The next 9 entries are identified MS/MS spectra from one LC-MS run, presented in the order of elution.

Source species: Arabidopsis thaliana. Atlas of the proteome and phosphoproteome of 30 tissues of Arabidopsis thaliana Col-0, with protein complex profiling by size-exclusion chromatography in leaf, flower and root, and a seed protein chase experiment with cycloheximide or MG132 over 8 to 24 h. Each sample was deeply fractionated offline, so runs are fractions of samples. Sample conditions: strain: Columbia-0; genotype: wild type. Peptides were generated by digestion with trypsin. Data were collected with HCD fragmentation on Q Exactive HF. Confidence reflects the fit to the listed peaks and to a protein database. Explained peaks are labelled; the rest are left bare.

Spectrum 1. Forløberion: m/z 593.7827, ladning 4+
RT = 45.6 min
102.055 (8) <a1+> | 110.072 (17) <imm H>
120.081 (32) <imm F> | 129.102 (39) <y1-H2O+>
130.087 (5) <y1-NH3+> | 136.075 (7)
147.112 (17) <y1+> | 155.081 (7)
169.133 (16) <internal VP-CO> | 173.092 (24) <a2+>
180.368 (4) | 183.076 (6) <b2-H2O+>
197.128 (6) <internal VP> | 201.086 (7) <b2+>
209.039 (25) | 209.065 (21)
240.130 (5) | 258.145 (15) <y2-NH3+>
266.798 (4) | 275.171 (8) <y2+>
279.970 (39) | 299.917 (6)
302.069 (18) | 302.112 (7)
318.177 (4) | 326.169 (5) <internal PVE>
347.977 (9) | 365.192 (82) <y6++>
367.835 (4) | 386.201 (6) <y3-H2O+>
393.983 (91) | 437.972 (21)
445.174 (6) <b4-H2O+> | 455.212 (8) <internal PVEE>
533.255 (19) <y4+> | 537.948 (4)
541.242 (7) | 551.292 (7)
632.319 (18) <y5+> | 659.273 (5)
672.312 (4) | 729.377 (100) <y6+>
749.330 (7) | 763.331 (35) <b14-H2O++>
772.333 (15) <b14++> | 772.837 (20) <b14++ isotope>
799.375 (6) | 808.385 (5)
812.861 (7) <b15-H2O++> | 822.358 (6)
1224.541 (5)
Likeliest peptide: EAFDAKDDAEKADHVPVEEQK at M+1
Probability correct: 0.90
Backbone bonds with an ion: 7 of 20; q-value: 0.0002

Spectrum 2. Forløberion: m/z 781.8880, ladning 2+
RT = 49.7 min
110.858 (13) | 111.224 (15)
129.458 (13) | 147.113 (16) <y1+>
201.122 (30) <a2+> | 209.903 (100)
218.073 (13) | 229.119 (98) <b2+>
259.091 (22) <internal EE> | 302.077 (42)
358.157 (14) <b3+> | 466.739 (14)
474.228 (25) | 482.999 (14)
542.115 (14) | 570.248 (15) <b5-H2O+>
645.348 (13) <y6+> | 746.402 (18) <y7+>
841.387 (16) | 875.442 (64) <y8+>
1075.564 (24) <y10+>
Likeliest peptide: VEEETVETNVDAVK at M+1
Probability correct: 0.99
Backbone bonds with an ion: 7 of 13; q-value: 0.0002

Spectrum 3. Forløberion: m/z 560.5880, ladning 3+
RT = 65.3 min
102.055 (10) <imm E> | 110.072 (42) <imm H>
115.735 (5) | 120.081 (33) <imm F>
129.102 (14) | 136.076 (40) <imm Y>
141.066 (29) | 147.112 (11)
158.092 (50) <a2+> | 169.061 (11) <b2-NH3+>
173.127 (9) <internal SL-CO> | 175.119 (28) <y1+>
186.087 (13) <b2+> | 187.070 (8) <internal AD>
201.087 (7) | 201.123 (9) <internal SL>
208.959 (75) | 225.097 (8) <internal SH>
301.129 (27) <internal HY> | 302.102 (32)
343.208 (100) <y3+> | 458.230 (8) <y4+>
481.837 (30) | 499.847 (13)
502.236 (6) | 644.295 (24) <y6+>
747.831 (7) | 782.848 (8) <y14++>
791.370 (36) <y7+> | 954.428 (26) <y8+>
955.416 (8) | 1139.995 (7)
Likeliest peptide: NADSLSHYFGEDPAR at M+1
Probability correct: 0.99
Backbone bonds with an ion: 8 of 14; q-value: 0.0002

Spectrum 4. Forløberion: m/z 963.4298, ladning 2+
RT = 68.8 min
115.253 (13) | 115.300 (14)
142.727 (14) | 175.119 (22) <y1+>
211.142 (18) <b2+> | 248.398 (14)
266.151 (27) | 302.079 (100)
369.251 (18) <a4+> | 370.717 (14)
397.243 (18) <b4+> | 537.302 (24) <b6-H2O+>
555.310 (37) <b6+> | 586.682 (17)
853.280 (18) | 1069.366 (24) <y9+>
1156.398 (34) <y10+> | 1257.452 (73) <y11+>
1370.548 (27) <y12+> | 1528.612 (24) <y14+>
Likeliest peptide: LPSVSALTSSEADDDM[+15.9949]DR at M+1
Probability correct: 0.90
Backbone bonds with an ion: 7 of 17; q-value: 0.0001

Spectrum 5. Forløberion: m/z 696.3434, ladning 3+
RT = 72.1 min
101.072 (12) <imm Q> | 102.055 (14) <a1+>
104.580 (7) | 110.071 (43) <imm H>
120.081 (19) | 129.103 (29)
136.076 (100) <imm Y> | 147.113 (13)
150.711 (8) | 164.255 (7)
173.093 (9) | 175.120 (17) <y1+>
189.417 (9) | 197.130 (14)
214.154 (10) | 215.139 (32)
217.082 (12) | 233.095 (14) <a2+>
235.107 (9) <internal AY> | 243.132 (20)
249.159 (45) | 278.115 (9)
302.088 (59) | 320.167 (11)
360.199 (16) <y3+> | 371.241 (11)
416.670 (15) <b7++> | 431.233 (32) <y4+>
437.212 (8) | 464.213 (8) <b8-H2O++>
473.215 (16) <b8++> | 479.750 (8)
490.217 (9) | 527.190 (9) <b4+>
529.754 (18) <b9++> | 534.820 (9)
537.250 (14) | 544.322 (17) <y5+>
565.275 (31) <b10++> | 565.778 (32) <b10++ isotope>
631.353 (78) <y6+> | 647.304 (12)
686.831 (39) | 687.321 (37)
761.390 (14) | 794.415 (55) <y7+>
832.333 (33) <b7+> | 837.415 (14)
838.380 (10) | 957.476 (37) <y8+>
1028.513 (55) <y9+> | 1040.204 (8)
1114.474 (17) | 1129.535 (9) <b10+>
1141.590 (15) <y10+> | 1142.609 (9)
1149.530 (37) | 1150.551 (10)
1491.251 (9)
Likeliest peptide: EMEHPAHILAYYSLAGQR at M+1
Probability correct: 0.99
Backbone bonds with an ion: 11 of 17; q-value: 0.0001; From protein: Coronatine-insensitive protein 1 (COI1, O04197)

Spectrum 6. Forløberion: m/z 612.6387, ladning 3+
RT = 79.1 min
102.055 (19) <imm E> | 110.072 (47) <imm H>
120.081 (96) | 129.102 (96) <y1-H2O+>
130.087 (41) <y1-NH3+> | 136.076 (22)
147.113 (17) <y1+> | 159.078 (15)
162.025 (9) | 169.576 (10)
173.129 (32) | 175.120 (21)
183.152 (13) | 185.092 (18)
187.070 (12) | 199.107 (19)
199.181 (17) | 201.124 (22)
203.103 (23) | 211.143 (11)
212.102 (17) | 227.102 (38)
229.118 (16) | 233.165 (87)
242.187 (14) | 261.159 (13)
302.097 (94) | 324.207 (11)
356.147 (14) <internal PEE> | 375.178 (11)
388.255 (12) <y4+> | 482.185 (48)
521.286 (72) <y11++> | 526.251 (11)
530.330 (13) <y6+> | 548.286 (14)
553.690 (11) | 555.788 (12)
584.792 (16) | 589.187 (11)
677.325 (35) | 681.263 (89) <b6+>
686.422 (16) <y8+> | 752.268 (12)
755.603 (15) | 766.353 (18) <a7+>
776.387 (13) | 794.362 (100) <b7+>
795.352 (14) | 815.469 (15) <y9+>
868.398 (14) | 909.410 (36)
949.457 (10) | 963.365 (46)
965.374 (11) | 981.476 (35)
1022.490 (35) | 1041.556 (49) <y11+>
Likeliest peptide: HGPMEEIPEEGVAALAGK at M+1
Probability correct: 0.90
Backbone bonds with an ion: 7 of 17; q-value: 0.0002

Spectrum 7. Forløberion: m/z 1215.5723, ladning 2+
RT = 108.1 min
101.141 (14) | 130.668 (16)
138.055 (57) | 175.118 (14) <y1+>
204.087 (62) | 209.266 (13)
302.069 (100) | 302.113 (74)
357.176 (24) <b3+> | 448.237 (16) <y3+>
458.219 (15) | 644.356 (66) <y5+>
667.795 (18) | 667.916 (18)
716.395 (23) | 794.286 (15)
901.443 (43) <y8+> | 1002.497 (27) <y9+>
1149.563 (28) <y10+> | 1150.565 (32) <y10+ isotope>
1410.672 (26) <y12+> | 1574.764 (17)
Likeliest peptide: LENFTYSYNFFTGEAPVC[+57.0215]LR at M+2
Probability correct: 0.90
Backbone bonds with an ion: 8 of 19; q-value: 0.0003

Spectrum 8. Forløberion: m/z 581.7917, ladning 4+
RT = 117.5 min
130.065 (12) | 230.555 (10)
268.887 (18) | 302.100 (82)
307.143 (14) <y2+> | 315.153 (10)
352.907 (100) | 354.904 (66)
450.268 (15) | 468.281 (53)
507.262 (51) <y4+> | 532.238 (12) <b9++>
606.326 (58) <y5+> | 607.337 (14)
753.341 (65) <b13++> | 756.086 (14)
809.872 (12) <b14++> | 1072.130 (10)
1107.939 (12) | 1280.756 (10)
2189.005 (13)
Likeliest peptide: ISAC[+57.0215]HHLEDVLDDLVVSLC[+57.0215]K at M+1
Probability correct: 0.90
Backbone bonds with an ion: 6 of 19; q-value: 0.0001

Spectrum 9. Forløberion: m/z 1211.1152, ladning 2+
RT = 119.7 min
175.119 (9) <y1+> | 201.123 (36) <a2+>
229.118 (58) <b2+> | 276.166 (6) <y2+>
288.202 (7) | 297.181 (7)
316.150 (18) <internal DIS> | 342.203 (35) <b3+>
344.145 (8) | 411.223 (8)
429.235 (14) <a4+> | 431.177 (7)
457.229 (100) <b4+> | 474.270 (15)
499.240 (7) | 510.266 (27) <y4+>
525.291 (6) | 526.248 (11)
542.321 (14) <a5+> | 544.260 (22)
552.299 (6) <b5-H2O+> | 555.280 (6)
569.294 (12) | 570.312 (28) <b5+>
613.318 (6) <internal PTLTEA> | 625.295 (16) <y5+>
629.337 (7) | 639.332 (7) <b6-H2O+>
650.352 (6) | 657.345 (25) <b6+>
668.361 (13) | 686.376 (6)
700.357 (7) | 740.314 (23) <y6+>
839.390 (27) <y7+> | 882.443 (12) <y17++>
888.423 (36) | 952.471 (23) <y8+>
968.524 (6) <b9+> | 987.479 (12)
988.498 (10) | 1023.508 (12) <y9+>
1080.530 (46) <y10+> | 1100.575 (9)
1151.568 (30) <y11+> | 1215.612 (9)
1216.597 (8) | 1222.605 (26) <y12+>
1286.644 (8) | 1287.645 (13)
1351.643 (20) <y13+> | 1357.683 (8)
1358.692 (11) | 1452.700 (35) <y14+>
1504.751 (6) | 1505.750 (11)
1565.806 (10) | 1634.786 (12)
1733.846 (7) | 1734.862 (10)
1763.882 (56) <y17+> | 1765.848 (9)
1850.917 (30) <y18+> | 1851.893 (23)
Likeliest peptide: DLLDISPTLTEAAGAIVDDSFTR at M+1
Probability correct: 0.99
Backbone bonds with an ion: 18 of 22; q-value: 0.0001; From protein: Glycerol-3-phosphate acyltransferase 9 (GPAT9, Q8GWG0)